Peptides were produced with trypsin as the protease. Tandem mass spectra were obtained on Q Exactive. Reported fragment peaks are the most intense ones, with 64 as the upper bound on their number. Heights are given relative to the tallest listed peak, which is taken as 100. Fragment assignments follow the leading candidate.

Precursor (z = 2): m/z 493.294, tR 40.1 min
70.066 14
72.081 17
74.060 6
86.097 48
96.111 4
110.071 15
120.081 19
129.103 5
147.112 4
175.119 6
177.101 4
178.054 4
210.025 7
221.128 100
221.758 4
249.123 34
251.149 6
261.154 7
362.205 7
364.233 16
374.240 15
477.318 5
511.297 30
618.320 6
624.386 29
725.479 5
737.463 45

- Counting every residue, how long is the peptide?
  The peptide is 9 residues long.

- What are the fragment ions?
  147.11: y1 +K
261.15: y3 +GG
374.24: y4 +L
511.30: y5 +H
624.39: y6 +I
737.46: y7 +L
249.12: b2 +TF
362.21: b3 +L
129.10: y1-H2O
74.06: a1
221.13: a2
251.15: internal-IH
364.23: internal-LIH
477.32: internal-LIHL
86.10: L/I immonium
110.07: H immonium
120.08: F immonium

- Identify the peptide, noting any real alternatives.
  1. TFLIHLGGK: 99%

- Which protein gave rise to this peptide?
  Malic enzyme (RAM_43745, A0A9R0UDR4), residues 86 to 94.

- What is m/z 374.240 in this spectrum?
  The peak at m/z 374.240 comes from y4, that is, the last 4 residues (LGGK), charge 1+.

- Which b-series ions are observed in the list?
  b2 and b3.

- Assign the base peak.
  The signal at m/z 221.128 is annotated a2: the first 2 residues (TF), charge 1+, minus CO.